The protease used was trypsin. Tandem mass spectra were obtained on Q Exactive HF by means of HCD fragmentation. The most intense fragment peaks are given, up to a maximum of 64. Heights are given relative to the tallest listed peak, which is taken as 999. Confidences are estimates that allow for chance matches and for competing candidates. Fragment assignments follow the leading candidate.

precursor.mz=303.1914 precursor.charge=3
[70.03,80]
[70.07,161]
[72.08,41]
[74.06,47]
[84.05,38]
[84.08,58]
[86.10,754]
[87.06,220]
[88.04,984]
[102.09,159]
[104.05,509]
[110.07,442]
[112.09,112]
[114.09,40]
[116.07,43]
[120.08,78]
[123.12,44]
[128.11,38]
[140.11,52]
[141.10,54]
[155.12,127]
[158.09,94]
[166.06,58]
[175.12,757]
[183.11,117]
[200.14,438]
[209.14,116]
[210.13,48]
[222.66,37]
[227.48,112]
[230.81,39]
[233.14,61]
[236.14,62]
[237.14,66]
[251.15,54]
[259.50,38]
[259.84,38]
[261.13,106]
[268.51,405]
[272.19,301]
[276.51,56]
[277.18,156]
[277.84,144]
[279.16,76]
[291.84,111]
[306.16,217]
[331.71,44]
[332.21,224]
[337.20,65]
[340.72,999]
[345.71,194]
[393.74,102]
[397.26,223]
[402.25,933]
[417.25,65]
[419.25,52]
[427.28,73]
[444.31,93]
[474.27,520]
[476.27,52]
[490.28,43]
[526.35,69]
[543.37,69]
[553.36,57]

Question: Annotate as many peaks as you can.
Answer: 72.08 -> imm(V) | 86.10 -> imm(L/I) | 87.06 -> a1 | 110.07 -> imm(H) | 112.09 -> imm(R-NH3) | 158.09 -> y1-NH3 | 175.12 -> y1 | 200.14 -> a2 | 209.14 -> internal-HV-CO | 210.13 -> b2-H2O | 222.66 -> y3++ | 227.48 -> y5+++ | 237.14 -> internal-HV | 251.15 -> internal-IH | 272.19 -> y4++ | 332.21 -> y5-NH3++ | 337.20 -> a3 | 340.72 -> y5++ | 397.26 -> y6++ | 427.28 -> y3-NH3 | 444.31 -> y3 | 526.35 -> y4-NH3 | 543.37 -> y4

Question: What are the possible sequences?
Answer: NIHVIRR
ID confidence: confident, 98%